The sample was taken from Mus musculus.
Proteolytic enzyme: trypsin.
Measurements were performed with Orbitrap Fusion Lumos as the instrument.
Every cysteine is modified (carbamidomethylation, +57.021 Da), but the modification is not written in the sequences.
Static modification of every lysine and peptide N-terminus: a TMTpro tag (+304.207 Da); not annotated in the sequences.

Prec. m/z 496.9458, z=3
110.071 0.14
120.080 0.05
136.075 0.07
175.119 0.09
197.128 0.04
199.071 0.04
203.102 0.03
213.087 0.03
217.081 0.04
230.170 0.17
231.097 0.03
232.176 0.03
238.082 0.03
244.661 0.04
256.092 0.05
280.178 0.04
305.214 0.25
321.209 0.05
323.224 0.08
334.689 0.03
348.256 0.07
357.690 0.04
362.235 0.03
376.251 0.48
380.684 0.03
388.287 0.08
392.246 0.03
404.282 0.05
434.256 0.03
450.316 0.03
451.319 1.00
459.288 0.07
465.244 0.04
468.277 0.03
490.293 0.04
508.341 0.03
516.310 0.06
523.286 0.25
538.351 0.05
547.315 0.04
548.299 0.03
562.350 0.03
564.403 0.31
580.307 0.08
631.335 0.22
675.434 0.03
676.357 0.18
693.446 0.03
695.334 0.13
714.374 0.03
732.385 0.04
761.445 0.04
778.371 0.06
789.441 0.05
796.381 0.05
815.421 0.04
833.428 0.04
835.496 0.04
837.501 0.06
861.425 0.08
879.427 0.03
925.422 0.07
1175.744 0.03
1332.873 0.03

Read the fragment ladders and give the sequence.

The neutral mass calculated from the precursor m/z 496.9458 and charge 3+ is 1487.816 Da.

y series from the C-terminal end, starting value H2O + H+ (19.018):
y1 451.319: +432.301 = K(+304.21)
y2 564.403: +113.084 = L/I
y3 693.446: +129.043 = E
End of the y ladder to MH+: 795.38 = an open gap

In the b series, reading runs from the N-terminus and begins at a proton (1.007):
b1 376.251: +375.244 = A with the terminal +304.21
b2 523.286: +147.035 = M(+15.99)
b3 580.307: +57.021 = G
b4 695.334: +115.027 = D
b5 796.381: +101.047 = T
b6 925.422: +129.041 = E
Going from the last b ion to the whole peptide (MH+ minus water): 545.39 = a gap (could be K(+304.21) + L/I, in either order)

The spectrum matches AM[Oxidation]GDTEIK, whose calculated mass is 1487.815 Da. The masses do not tell L from I, so that choice is not read from the ladders.

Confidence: confident, 99%
Annotation: 451.319 y1 | 564.403 y2 | 693.446 y3 | 376.251 b1 | 523.286 b2 | 580.307 b3 | 695.334 b4 | 796.381 b5 | 925.422 b6 | 675.434 y3-H2O | 459.288 b2-CH4SO | 516.310 b3-CH4SO | 631.335 b4-CH4SO | 732.385 b5-CH4SO | 778.371 b5-H2O | 861.425 b6-CH4SO | 348.256 a1 | 199.071 int DT-H2O | 203.102 int TE-CO | 213.087 int TE-H2O | 217.081 int DT | 231.097 int TE | 305.214 tag ion